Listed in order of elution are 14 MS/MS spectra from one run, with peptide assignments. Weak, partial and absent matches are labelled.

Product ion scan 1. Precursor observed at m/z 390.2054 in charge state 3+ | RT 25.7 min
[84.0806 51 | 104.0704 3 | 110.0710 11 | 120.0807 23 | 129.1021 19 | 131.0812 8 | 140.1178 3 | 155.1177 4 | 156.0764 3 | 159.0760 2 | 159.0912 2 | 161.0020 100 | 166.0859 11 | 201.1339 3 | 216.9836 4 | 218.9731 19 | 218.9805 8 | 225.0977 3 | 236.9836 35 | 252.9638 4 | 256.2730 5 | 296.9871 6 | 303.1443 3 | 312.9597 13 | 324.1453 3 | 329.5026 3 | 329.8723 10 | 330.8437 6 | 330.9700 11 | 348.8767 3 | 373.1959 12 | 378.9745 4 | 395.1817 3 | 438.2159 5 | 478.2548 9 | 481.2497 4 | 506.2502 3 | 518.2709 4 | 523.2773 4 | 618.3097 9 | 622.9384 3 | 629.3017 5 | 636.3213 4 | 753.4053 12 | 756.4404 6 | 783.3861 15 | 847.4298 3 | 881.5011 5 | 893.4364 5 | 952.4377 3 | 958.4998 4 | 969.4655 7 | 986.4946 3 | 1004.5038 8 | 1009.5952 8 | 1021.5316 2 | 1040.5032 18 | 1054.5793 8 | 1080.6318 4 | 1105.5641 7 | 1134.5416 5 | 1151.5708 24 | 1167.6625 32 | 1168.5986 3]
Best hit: KAWHQKSHF [99%]
Chemical formula: C55H77N17O12; Neutral mass: 1167.594 Da
Peak labels:
- K-NH3 immonium, 84.08
- F immonium, 120.08
- y8, 1040.50
- y6, 783.39
- H immonium, 110.07
- y1, 166.09
- y7, 969.47
- y5-NH3, 629.30
- b4, 523.28
- y4, 518.27
- parent, 1168.60
- b4-NH3, 506.25
- y2, 303.14
- b8-NH3, 986.49
- y7-NH3, 952.44
- W immonium, 159.09

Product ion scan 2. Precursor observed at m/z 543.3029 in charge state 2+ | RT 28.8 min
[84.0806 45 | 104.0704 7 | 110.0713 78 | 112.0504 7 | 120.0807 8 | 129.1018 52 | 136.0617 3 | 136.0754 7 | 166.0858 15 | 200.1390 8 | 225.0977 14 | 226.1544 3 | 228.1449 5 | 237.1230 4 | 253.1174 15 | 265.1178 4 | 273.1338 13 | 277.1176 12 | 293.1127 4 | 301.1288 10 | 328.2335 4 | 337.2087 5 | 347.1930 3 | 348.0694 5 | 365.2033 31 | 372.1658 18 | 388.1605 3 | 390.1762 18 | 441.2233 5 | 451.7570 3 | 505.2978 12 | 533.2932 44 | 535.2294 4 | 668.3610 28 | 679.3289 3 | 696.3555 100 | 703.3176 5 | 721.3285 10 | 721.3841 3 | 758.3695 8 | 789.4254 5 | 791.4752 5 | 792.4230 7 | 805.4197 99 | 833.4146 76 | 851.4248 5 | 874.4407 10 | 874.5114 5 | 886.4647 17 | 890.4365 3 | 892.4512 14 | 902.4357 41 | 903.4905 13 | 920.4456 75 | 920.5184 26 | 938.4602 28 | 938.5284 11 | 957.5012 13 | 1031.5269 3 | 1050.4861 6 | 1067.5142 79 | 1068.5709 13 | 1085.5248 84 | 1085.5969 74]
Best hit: KAKAKTYEF [90%]
Chemical formula: C51H80N12O14; Neutral mass: 1084.591 Da
Peak labels:
- parent, 1085.60
- K-NH3 immonium, 84.08
- b8, 920.52
- y7, 886.46
- y1, 166.09
- b8-NH3, 903.49
- y8, 957.50
- y2-H2O, 277.12
- b2, 200.14
- F immonium, 120.08
- y6, 758.37
- Y immonium, 136.08
- b7, 791.48
- b3, 328.23
- b8-H2O 2+, 451.76
Probably co-isolated: RAHPAYHSF [z=2] - b2 228.14, y2 253.12, b3 365.20, y3 390.18, b5 533.29, b6 696.36, y6 721.33, b7 833.41, b8 920.45

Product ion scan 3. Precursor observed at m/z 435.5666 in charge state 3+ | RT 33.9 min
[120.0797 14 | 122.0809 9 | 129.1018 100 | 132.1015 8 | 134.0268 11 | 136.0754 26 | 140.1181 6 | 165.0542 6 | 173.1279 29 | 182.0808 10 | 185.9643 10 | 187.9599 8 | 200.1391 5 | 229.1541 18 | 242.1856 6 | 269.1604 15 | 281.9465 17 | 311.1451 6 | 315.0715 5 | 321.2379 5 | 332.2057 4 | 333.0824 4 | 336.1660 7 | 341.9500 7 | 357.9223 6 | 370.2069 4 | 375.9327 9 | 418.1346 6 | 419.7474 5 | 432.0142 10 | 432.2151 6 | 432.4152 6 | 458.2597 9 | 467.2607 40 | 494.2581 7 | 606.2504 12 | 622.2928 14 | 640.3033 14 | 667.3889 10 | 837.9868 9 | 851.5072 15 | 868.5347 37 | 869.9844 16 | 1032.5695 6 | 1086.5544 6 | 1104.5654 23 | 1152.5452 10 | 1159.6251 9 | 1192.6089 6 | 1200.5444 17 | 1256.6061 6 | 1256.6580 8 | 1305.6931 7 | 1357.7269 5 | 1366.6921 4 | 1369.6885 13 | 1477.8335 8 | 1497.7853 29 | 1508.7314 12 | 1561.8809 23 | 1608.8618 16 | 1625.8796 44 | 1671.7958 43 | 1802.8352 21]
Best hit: SIKEIKTDAHY [90%]
Chemical formula: C58H93N15O19; Neutral mass: 1303.678 Da
Peak labels:
- a2, 173.13
- Y immonium, 136.08
- y9, 1104.57
- y5, 606.25
- y1, 182.08
- b4, 458.26
- y9-H2O, 1086.55

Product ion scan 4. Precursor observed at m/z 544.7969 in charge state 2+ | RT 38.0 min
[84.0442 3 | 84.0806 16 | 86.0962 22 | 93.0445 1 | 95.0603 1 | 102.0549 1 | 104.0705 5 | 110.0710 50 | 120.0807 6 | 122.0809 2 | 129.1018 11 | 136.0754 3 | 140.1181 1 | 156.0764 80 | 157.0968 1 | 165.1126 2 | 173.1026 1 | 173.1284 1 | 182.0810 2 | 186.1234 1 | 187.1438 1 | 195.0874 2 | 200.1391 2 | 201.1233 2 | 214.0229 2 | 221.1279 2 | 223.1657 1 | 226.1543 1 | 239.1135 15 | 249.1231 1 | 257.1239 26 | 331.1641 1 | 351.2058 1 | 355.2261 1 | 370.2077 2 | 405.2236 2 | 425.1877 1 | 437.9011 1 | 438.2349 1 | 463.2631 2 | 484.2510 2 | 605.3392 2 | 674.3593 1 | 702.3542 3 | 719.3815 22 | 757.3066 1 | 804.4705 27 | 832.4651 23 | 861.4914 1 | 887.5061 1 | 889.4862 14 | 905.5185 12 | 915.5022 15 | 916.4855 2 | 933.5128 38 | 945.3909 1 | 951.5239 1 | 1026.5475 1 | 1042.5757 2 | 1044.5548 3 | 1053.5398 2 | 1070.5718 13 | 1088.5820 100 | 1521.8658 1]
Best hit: FTRSINITH [99%]
Chemical formula: C48H77N15O14; Neutral mass: 1087.579 Da
Peak labels:
- parent, 1088.58
- y1, 156.08
- H immonium, 110.07
- b8, 933.51
- a7, 804.47
- y2, 257.12
- b7, 832.47
- L/I immonium, 86.10
- b6, 719.38
- b8-H2O, 915.50
- y2-H2O, 239.11
- a8, 905.52
- F immonium, 120.08
- b6-NH3, 702.35
- b5, 605.34
- b3, 405.22
- internal SI, 201.12
- b8-NH3, 916.49
- a2, 221.13
- y4, 484.25
- y3, 370.21
- b2, 249.12
- internal SI-CO, 173.13

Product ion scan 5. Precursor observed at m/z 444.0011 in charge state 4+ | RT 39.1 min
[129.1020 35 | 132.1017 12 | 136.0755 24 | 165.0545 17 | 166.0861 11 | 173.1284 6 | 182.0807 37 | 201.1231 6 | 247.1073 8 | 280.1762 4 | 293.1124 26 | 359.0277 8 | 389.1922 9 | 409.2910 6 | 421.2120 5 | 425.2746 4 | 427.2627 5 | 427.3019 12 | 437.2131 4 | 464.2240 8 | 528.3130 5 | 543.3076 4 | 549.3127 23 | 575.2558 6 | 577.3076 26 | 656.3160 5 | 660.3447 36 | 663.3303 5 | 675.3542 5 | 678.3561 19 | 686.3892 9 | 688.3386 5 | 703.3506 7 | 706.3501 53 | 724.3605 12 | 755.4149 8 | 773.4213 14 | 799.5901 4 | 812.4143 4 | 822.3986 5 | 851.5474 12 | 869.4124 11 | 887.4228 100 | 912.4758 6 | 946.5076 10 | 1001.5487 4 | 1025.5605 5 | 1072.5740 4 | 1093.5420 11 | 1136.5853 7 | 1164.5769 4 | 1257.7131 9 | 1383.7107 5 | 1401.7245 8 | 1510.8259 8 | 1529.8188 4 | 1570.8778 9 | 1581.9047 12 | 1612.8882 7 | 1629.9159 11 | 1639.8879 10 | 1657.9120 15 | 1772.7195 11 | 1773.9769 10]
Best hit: KKTTFIVHGFRPTGSP [60%] or something unlisted [40%]
Neutral mass: 1771.975 Da
Peak labels:
- b2 2+, 129.10
- b15, 1657.91
- a15, 1629.92
- b15-H2O, 1639.89
- b14, 1570.88

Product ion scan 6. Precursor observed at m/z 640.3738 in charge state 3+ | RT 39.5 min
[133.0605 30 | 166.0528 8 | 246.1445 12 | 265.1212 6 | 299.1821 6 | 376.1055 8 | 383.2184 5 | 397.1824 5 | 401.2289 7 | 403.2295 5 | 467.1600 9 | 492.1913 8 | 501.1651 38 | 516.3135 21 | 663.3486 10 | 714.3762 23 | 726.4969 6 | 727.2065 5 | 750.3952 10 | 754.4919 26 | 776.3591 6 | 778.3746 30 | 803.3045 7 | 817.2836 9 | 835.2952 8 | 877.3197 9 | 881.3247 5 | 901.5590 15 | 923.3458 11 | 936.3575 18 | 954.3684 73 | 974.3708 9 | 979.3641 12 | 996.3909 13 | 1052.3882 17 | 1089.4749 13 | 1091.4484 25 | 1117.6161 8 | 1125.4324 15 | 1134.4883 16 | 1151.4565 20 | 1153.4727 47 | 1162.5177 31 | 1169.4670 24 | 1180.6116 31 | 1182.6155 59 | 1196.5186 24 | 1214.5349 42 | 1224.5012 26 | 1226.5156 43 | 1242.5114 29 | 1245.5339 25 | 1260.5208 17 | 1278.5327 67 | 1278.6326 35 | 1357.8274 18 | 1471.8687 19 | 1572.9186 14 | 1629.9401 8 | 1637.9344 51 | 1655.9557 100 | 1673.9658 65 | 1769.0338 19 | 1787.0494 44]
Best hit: KRKEVIFSKQLNTTIN [90%]
Chemical formula: C85H147N25O25; Neutral mass: 1918.100 Da
Peak labels:
- b14-H2O, 1655.96
- b14, 1673.97
- b15, 1787.05
- y1, 133.06
- b6, 754.49
- b12, 1471.87
- b15-H2O, 1769.03
- b11, 1357.83
- b7, 901.56
- b13, 1572.92
- y2, 246.14
- a6, 726.50

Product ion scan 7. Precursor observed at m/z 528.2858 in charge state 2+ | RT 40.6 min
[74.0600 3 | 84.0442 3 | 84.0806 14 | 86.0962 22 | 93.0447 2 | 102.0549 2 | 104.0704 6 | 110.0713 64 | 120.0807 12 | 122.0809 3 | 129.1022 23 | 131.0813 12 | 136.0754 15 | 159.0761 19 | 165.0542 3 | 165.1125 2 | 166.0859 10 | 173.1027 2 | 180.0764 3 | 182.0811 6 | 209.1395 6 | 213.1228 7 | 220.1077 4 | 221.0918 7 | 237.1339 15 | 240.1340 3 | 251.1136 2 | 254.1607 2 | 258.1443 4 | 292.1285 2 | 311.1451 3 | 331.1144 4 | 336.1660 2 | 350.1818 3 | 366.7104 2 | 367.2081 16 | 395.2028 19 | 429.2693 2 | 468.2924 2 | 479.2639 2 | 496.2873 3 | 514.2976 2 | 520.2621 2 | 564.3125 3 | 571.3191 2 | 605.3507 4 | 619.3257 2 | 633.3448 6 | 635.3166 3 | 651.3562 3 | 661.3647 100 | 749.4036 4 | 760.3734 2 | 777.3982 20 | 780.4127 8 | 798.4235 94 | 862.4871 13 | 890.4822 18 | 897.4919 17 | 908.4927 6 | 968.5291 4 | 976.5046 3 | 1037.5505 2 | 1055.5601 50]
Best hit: SAVHPREIF [99%]
Chemical formula: C48H74N14O13; Neutral mass: 1054.557 Da
Peak labels:
- y5, 661.36
- y6, 798.42
- H immonium, 110.07
- parent, 1055.56
- L/I immonium, 86.10
- b7, 777.40
- b2, 159.08
- b4, 395.20
- b8, 890.48
- y7, 897.49
- a4, 367.21
- internal VH, 237.13
- a8, 862.49
- a2, 131.08
- F immonium, 120.08
- y1, 166.09
- y6-H2O, 780.41
- internal VH-CO, 209.14
- b3, 258.14
- y8, 968.53
- a7, 749.40
- internal PREI, 496.29
- y4, 564.31
- E-H2O immonium, 84.04
- b3-H2O, 240.13
- E immonium, 102.05
- internal HPRE, 520.26
- internal PR, 254.16
- b7-NH3, 760.37

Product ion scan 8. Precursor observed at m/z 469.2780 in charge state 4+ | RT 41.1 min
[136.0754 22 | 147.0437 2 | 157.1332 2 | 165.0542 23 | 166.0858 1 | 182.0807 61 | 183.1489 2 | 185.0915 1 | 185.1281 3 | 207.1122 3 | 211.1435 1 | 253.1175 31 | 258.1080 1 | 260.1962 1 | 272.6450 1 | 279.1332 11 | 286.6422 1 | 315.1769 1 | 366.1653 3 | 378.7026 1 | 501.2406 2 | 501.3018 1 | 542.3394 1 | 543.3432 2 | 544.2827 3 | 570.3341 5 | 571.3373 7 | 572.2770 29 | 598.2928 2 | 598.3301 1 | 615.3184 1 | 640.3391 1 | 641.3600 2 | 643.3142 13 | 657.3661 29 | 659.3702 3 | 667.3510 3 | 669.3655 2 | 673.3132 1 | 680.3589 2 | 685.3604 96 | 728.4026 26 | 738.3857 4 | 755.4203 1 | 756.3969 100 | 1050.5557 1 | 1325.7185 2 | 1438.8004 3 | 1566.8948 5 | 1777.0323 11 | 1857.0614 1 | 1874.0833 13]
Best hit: PPLKLFKNQKYQELK [90%]
Chemical formula: C89H144N22O22; Neutral mass: 1873.083 Da
Peak labels:
- Y immonium, 136.08
- parent, 1874.08
- y14, 1777.03
- y12, 1566.89
- y11, 1438.80
- y10, 1325.72
- y5, 680.36
- y2, 260.20
- y8, 1050.56

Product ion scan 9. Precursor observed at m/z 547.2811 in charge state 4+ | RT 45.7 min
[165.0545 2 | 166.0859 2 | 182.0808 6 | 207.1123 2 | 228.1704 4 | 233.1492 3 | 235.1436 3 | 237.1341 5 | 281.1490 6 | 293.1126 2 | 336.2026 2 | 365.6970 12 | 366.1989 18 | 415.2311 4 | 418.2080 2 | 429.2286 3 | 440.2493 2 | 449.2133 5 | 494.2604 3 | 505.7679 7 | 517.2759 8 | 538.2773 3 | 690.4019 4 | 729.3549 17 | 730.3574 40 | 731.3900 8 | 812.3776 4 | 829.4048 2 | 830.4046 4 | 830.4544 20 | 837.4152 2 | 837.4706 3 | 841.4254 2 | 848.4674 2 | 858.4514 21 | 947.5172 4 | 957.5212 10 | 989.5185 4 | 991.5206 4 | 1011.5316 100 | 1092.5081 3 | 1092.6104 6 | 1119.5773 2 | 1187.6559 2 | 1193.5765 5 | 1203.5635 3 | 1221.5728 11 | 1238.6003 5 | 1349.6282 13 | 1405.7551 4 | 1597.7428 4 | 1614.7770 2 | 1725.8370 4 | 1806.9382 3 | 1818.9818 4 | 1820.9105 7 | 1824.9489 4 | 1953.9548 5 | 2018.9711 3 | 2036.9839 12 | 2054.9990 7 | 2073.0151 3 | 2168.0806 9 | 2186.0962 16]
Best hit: DDHGVKFREHQFTKIDTI [90%]
Chemical formula: C97H148N28O30; Neutral mass: 2185.095 Da
Peak labels:
- parent, 2186.10
- b11, 1349.63
- b17-H2O, 2036.98
- b10, 1221.57
- b17, 2055.00
- b15-H2O, 1820.91
- a10, 1193.58
- b16, 1953.95
- y8-H2O, 947.52
- b13, 1597.74
- y6, 690.40
- y15, 1818.98
- b14, 1725.84
- y7, 837.47
- y2, 233.15
- b10-H2O, 1203.56

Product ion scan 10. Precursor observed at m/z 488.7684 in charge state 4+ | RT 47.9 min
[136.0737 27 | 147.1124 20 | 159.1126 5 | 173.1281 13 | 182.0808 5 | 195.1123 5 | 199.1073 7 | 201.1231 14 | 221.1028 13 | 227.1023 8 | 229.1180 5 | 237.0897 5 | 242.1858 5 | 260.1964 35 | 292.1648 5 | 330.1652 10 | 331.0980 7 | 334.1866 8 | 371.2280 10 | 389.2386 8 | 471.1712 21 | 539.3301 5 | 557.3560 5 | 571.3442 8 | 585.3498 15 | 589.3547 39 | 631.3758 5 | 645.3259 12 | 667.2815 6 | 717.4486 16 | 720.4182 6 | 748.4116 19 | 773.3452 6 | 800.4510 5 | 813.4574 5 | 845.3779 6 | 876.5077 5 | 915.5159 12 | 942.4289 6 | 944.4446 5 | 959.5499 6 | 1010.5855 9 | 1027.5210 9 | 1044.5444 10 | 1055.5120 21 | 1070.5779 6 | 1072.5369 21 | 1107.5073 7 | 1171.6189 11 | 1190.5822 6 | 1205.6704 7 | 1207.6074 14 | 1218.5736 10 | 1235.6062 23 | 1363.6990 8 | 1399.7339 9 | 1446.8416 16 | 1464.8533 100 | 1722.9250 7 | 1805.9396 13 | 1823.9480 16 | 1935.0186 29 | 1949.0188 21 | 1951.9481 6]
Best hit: KEDDFRAPLYKTVEIK [99%]
Chemical formula: C89H142N22O27; Neutral mass: 1951.044 Da
Peak labels:
- y12, 1464.85
- y5, 589.35
- y2, 260.20
- Y immonium, 136.07
- b10, 1235.61
- b9-NH3, 1055.51
- b9, 1072.54
- b4-NH3, 471.17
- y1, 147.11
- y6, 717.45
- y15, 1823.95
- y12-H2O, 1446.84
- a10, 1207.61
- internal TV, 201.12
- b15, 1805.94
- internal TV-CO, 173.13
- b10-NH3, 1218.57
- internal TVE, 330.17
- y3-H2O, 371.23
- a9, 1044.54
- y5-H2O, 571.34
- b11, 1363.70
- y3, 389.24
- b8-NH3, 942.43
- b7-NH3, 845.38
- internal VE, 229.12
- internal YK, 292.16
- y2-H2O, 242.19

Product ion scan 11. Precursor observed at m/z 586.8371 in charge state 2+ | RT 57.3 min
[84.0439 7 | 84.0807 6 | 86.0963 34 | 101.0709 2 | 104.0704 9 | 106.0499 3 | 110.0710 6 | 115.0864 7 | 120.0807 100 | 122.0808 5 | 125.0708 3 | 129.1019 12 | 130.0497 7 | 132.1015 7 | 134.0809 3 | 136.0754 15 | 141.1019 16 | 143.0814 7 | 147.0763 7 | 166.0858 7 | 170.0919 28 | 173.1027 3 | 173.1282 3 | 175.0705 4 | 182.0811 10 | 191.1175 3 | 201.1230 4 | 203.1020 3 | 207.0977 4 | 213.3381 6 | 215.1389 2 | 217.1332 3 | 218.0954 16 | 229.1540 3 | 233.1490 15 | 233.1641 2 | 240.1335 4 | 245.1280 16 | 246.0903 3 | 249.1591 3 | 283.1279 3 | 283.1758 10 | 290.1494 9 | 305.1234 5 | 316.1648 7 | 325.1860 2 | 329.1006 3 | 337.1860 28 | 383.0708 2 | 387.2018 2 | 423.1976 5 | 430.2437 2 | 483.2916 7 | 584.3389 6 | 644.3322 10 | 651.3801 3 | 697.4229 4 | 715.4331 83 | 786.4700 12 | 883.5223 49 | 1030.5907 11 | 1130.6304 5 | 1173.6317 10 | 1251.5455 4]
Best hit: AAFPAPGKTVTL [99%]
Chemical formula: C55H89N13O15; Neutral mass: 1171.660 Da
Peak labels:
- F immonium, 120.08
- y7, 715.43
- y9, 883.52
- L/I immonium, 86.10
- internal FP, 245.13
- y2, 233.15
- y8, 786.47
- y10, 1030.59
- internal PGK, 283.18
- b3, 290.15
- internal PGKTV, 483.29
- b2, 143.08
- a2, 115.09
- internal AFP, 316.16
- y1, 132.10
- K-NH3 immonium, 84.08
- internal PGKTVT, 584.34
- internal TV, 201.12
- y7-H2O, 697.42
- internal FP-CO, 217.13
- b2-H2O, 125.07
- internal TV-CO, 173.13
- b4, 387.20
- y2-H2O, 215.14

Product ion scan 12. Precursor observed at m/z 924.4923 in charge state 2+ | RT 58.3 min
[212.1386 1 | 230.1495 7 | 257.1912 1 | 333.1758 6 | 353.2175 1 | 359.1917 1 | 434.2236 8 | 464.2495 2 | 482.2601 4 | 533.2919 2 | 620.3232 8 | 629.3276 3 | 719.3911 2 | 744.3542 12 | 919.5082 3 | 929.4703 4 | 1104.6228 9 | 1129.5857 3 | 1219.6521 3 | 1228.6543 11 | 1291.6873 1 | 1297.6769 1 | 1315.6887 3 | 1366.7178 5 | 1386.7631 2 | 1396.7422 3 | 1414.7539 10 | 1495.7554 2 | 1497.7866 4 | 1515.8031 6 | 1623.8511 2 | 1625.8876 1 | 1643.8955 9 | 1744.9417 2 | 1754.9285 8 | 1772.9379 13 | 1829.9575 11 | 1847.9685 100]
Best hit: (pyro)-QLKEFDGKSLVSVTKEG [99%]
Chemical formula: C82H134N20O28; Neutral mass: 1846.970 Da
Peak labels:
- parent, 1847.97
- b16, 1772.94
- b6, 744.35
- b11, 1228.65
- b13, 1414.75
- b15, 1643.90
- y11, 1104.62
- b16-H2O, 1754.93
- y6, 620.32
- y4, 434.22
- internal TK, 230.15
- b14, 1515.80
- y3, 333.18
- y13, 1366.72
- b4, 482.26
- b8, 929.47
- b14-H2O, 1497.79
- b5, 629.33
- y12, 1219.65
- b13-H2O, 1396.74
- b12, 1315.69
- y9, 919.51
- b10, 1129.59
- y14, 1495.76
- b4-H2O, 464.25
- a16, 1744.94
- y7, 719.39
- a13, 1386.76
- y15, 1623.85
- y5, 533.29
- b15-H2O, 1625.89
- b3, 353.22
- b12-H2O, 1297.68
- internal TKE, 359.19
- internal TK-H2O, 212.14

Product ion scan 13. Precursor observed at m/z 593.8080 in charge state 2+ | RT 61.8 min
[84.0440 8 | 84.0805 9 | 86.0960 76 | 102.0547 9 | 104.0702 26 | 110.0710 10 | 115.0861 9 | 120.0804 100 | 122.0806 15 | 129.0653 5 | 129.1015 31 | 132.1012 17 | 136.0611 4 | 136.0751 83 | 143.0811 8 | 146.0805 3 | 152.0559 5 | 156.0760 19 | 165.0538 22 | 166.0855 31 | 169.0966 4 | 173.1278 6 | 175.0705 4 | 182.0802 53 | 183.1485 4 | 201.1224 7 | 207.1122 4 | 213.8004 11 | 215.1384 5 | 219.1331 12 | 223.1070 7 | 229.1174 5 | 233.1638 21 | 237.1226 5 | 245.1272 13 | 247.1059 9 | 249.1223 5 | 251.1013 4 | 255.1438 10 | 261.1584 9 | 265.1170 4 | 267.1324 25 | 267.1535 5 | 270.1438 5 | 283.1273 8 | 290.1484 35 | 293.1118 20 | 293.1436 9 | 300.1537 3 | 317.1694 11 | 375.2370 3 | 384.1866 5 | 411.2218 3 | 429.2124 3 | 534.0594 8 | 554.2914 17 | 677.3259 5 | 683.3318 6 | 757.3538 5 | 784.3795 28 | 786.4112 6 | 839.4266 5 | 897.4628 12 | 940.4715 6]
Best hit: AAFITEGLEVH [99%]
Chemical formula: C54H83N13O17; Neutral mass: 1185.601 Da
Peak labels:
- F immonium, 120.08
- L/I immonium, 86.10
- b3, 290.15
- y7, 784.38
- y1, 156.08
- y5, 554.29
- y8, 897.46
- H immonium, 110.07
- y2, 255.14
- a2, 115.09
- E immonium, 102.05
- b2, 143.08
- E-H2O immonium, 84.04
- y6, 683.33
- y3, 384.19
- internal EGL, 300.15

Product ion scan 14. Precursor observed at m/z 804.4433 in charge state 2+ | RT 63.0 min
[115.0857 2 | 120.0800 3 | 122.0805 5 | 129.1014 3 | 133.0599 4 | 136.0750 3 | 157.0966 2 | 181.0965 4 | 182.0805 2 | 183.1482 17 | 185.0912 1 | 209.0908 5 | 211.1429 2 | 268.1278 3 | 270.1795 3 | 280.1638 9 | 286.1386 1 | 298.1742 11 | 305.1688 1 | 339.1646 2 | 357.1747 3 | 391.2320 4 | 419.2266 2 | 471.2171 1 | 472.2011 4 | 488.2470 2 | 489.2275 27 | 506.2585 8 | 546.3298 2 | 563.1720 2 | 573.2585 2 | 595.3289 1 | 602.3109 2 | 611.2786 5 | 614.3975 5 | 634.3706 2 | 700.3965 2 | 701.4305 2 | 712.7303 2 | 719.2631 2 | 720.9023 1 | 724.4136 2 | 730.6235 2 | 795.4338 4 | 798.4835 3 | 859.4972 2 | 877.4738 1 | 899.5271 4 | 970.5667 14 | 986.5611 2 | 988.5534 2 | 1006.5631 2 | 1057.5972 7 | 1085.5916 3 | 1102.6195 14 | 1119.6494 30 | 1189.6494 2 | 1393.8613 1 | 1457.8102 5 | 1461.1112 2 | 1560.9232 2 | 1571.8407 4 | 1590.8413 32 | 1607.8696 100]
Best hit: (pyro)-QPPISPKKFLPSTAN [99%]
Chemical formula: C75H118N18O21; Neutral mass: 1606.872 Da
Peak labels:
- parent, 1607.87
- b10, 1119.65
- y5, 489.23
- y10, 1102.62
- internal PIS, 298.17
- internal PIS-H2O, 280.16
- b5, 506.26
- internal PKKFL, 614.40
- b2, 209.09
- b14-H2O, 1457.81
- y5-NH3, 472.20
- a4, 391.23
- parent-H2O 2+, 795.43
- a2, 181.10
- y1, 133.06
- internal PSTA, 357.17
- y10-NH3, 1085.59
- internal PST-H2O, 268.13
- F immonium, 120.08
- y13 2+, 700.40
- b5-H2O, 488.25
- y11, 1189.65
- y6, 602.31
- b9-H2O, 988.55
- b4, 419.23
- b8, 859.50
- b9, 1006.56
- y5-H2O, 471.22
- internal PST, 286.14
- y8, 877.47
- y11 2+, 595.33

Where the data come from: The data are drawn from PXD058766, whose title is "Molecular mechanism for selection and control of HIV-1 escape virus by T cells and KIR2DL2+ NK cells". The study covers Homo sapiens and Human immunodeficiency virus 1. HLA class I-peptide complexes immunoprecipitated with W6/32 from infected cells, acid-eluted, RP-HPLC pre-fractionated into odd/even pools; nanoLC C18 60 min gradient, Q Exactive HF-X DDA, HCD. Recorded for this sample: strain: CD4.221-C*12:02; material: B lymphoblastoid cells; treatment: HIV-1 NL4-3 infection; genotype: virus wild type; time: 3 days post infection; extract: HLA class I peptides (W6/32 immunoprecipitation); fraction: odd fraction pool. The peptides were analyzed without enzymatic digestion.